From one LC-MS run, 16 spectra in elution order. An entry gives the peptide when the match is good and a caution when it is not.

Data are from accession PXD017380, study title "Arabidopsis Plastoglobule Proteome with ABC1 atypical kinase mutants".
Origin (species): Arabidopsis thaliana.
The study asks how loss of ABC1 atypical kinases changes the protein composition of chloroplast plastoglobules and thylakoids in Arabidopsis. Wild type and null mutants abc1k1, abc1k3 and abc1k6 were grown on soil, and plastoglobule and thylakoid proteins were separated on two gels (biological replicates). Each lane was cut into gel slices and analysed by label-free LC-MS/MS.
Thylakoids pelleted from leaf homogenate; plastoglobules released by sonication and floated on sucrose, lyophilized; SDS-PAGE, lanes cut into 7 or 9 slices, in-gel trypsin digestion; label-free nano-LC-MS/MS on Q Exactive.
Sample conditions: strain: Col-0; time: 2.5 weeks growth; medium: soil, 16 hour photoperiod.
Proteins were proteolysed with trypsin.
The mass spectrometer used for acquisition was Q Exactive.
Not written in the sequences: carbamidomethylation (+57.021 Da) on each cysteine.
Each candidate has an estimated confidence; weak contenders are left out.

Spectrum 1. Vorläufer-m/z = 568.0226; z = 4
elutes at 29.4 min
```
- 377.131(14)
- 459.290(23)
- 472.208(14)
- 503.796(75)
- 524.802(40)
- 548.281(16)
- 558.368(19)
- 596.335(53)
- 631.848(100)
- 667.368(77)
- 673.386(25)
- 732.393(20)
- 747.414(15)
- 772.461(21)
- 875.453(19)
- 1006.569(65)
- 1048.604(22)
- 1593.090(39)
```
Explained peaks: 459.290 (y4); 558.368 (y5 +V); 673.386 (y6 +D); 772.461 (y7 +V); 1006.569 (y9 +PH); 503.796 (y9++); 596.335 (y11++ +AN); 631.848 (y12++ +A); 667.368 (y13++ +A); 377.131 (b4); 472.208 (b5-H2O); 548.281 (int. PHVDV)
Putative peptide: SSDSIDDSEAAANPHVDVPSKK
Assignment confidence: highly likely, 90%

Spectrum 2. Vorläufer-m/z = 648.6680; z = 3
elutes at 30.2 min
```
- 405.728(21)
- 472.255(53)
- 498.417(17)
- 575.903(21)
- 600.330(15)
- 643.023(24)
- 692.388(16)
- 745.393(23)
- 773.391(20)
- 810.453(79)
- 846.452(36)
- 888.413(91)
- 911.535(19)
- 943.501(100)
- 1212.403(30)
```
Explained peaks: 745.393 (y6); 846.452 (y7 +T); 943.501 (y8 +P); 472.255 (y8++); 773.391 (b8); 888.413 (b9 +D)
Putative peptide: AKGENSSVDIPTQNSIQR
Assignment confidence: highly likely, 90%

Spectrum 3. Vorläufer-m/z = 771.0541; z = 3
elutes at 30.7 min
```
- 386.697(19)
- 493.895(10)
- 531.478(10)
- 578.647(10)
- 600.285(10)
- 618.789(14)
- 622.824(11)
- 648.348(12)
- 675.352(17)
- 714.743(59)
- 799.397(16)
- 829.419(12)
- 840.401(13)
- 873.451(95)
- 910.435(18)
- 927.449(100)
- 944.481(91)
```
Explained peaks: 675.352 (y6); 386.697 (y7++ +P); 873.451 (y8 +T); 944.481 (y9 +A); 799.397 (b7); 927.449 (b8 +Q); 910.435 (b8-NH3); 618.789 (b11-H2O++)
Putative peptide: SPEKEEVQPETLATPTQSPSR
Assignment confidence: highly likely, 90%

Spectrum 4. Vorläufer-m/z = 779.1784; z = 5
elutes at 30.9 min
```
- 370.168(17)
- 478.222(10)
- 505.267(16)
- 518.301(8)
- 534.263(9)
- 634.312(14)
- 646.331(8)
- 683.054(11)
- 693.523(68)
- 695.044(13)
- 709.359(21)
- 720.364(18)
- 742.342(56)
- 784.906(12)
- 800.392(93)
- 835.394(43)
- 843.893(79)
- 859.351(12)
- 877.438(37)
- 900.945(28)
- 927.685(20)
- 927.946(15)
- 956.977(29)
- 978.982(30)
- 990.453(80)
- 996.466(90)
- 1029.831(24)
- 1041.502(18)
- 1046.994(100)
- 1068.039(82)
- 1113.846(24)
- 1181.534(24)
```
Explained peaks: 518.301 (y4); 720.364 (y6 +SD); 1181.534 (y11); 800.392 (y15++); 843.893 (y16++ +S); 956.977 (y18++ +IL); 996.466 (y27+++); 709.359 (b8); 990.453 (b19++); 1046.994 (b20++ +I); 835.394 (y16-NH3++)
Putative peptide: GKPGQSPGPVSEENQKDDEILSPAHLTGESSSDKENK
Assignment confidence: highly likely, 90%

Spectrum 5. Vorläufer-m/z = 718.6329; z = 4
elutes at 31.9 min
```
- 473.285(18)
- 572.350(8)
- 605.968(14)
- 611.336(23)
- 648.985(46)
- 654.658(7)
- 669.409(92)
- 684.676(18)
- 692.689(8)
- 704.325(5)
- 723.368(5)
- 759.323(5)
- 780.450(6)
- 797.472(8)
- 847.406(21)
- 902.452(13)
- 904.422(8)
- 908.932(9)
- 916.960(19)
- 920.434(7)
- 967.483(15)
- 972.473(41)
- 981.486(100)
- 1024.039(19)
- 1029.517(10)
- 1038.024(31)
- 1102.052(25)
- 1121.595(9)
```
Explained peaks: 473.285 (y4); 572.350 (y5 +V); 669.409 (y6 +P); 797.472 (y7 +Q); 916.960 (b15++); 981.486 (b16++ +E); 654.658 (b16+++); 1038.024 (b17++ +L); 1102.052 (b18++ +Q); 780.450 (y7-NH3); 972.473 (b16-H2O++); 1029.517 (b17-NH3++)
Putative peptide: QNHTYRPNRPLTPQEELQPVGQIR
Assignment confidence: highly likely, 90%

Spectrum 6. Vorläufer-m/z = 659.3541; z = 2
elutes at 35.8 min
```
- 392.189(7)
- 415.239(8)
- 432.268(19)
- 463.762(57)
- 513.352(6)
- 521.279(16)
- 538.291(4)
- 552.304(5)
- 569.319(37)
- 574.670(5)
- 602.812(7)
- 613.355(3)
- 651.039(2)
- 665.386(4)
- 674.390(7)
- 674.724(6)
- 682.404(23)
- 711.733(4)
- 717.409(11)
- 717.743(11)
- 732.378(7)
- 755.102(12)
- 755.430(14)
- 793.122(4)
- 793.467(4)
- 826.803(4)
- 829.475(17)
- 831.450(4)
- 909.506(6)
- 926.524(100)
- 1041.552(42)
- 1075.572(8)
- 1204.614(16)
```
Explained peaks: 569.319 (y5); 682.404 (y6 +L); 829.475 (y7 +F); 415.239 (y7++); 926.524 (y8 +P); 463.762 (y8++); 1041.552 (y9 +D); 521.279 (y9++); 1204.614 (y10 +Y); 602.812 (y10++); 909.506 (y8-NH3)
Putative peptide: IYDPFLHGISR
Assignment confidence: almost certain, 99%

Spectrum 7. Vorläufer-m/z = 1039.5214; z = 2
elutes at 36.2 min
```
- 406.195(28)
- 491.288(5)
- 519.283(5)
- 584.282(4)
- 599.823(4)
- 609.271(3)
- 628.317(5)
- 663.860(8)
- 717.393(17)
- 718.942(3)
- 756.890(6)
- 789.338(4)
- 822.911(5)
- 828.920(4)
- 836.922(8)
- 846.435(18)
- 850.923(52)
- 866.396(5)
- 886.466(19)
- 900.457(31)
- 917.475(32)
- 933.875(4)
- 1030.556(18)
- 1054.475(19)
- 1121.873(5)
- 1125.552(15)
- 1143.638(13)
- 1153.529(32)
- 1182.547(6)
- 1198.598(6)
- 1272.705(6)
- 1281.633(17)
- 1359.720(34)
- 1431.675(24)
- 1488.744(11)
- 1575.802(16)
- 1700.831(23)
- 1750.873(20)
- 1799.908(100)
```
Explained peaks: 717.393 (y6); 846.435 (y7 +E); 917.475 (y8 +A); 1030.556 (y9 +L); 1143.638 (y10 +L); 1359.720 (y12 +SE); 1488.744 (y13 +E); 1575.802 (y14 +S); 900.457 (y8-NH3); 822.911 (y15-H2O++); 789.338 (b8-NH3)
Putative peptide: SLQSSSESELLAETNNQLK
Assignment confidence: highly likely, 90%

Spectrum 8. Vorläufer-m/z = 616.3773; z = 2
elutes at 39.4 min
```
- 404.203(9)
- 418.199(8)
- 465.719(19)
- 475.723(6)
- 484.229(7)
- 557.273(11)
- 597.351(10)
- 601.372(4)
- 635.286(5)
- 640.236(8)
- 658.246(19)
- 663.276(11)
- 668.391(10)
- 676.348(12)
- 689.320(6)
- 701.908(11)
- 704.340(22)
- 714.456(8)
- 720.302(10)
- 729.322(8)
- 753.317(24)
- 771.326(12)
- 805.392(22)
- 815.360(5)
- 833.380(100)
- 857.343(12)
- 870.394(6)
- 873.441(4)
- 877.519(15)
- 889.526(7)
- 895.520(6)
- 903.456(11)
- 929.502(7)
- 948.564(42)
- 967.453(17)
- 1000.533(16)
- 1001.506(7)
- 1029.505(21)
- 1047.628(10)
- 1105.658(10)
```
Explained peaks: 601.372 (y5); 714.456 (y6 +L); 877.519 (y7 +Y); 948.564 (y8 +A); 1047.628 (y9 +V)
Putative peptide: ALVAYLNVLQK
Assignment confidence: highly likely, 90%

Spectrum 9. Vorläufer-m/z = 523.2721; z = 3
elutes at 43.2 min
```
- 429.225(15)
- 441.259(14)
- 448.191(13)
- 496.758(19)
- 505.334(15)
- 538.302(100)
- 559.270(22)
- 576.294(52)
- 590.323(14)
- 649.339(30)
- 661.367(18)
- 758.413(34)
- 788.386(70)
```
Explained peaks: 538.302 (y4); 496.758 (y8++); 429.225 (b3 +KNW); 576.294 (b4 +F); 649.339 (y5-H2O); 559.270 (b4-NH3)
Putative peptide: KNWFPDIEPFFK
Assignment confidence: highly likely, 90%

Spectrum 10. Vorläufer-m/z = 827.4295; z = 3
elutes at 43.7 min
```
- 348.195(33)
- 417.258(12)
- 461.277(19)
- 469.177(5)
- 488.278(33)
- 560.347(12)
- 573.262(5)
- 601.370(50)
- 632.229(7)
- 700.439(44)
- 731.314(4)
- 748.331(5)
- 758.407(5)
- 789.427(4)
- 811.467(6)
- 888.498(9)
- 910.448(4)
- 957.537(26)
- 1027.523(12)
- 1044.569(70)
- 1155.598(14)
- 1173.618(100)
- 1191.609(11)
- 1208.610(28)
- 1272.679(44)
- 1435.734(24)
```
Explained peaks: 488.278 (y4); 601.370 (y5 +I); 700.439 (y6 +V); 957.537 (y8 +EQ); 1044.569 (y9 +S); 1173.618 (y10 +E); 1272.679 (y11 +V); 1435.734 (y12 +Y); 348.195 (b3 +SFL); 461.277 (b4 +L); 560.347 (b5 +V); 1208.610 (b10); 811.467 (y7-NH3); 1155.598 (y10-H2O); 1027.523 (b9-H2O)
Putative peptide: SFLLVQNDQYVESEQVIAEIR
Assignment confidence: almost certain, 99%

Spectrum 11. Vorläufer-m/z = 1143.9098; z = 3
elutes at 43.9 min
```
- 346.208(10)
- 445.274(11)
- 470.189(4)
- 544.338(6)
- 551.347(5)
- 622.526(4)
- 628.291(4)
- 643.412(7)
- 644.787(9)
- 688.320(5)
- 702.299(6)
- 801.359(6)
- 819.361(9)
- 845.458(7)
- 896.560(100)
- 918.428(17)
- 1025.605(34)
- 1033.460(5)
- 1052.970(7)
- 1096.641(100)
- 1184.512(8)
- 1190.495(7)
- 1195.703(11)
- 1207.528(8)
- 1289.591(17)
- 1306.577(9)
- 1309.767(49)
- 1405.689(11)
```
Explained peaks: 346.208 (y4); 445.274 (y5 +V); 544.338 (y6 +V); 643.412 (y7 +V); 896.560 (y10 +PGV); 1025.605 (y11 +E); 1096.641 (y12 +A); 1195.703 (y13 +V); 1309.767 (y14 +N); 688.320 (b7); 819.361 (b8 +M); 918.428 (b9 +V); 1033.460 (b10 +D); 1207.528 (b12 +SS); 1306.577 (b13 +V); 801.359 (b8-H2O)
Putative peptide: LVSEGDSMVDSSVVDSVDADINVAEPGVVVVGAAK
Assignment confidence: highly likely, 90%

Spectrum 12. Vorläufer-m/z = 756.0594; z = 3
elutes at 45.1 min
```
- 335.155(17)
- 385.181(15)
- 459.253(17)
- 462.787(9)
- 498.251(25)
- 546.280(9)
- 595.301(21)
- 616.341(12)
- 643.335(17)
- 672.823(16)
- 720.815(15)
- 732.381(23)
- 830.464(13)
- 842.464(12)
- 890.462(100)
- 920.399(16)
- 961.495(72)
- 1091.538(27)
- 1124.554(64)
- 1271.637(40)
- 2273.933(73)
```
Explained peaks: 335.155 (y2 +CR); 732.381 (y6); 890.462 (y8 +GT); 961.495 (y9 +A); 1124.554 (y10 +Y); 1271.637 (y11 +F)
Putative peptide: SSLPIPTDAIFYAGTGNLLCR
Assignment confidence: highly likely, 90%

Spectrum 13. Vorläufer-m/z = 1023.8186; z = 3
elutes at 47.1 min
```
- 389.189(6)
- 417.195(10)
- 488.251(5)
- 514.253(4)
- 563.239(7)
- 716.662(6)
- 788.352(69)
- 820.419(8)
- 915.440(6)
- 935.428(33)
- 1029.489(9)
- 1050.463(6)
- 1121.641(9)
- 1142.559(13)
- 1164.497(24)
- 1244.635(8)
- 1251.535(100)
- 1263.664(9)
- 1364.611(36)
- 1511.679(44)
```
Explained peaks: 563.239 (y5); 788.352 (y7 +PQ); 935.428 (y8 +F); 1050.463 (y9 +D); 1164.497 (y10 +N); 1251.535 (y11 +S); 1364.611 (y12 +I); 1511.679 (y13 +F); 417.195 (b4); 514.253 (b5 +P)
Putative peptide: DTISPSSIESQVSNIFISNDFPQSGDER
Assignment confidence: highly likely, 90%

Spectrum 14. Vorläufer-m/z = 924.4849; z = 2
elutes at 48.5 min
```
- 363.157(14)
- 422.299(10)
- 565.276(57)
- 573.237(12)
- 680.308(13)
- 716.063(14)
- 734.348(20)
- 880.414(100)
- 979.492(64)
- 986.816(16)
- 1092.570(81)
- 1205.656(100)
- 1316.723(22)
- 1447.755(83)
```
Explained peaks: 565.276 (y5); 680.308 (y6 +D); 880.414 (y8 +SL); 979.492 (y9 +V); 1092.570 (y10 +L); 1205.656 (y11 +L); 1447.755 (y13 +NQ)
Putative peptide: DATLNQLLVSLDGFEGR
Assignment confidence: highly likely, 90%

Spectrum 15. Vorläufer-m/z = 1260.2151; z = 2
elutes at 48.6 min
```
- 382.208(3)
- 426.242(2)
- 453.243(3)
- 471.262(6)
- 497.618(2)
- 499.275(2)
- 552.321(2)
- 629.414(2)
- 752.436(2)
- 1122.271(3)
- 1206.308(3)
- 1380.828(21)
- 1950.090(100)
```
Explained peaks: 1380.828 (y14); 1950.090 (y19); 471.262 (b6); 453.243 (b6-H2O); 552.321 (b7-H2O)
Putative peptide: AGATAVVPETLEPSLQLAAAVLAQAK
Assignment confidence: about even, 60%

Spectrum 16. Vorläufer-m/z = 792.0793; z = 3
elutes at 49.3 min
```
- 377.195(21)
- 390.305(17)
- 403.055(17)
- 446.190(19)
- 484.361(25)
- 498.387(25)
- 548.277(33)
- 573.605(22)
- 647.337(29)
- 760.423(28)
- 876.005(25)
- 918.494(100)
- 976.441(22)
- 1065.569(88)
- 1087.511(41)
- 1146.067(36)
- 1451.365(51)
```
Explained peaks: 548.277 (y5); 647.337 (y6 +V); 760.423 (y7 +L); 918.494 (y9 +GT); 1065.569 (y10 +F); 446.190 (b5)
Putative peptide: GVSDSGPAQQLVGLFGTLVSQGEK
Assignment confidence: highly likely, 90%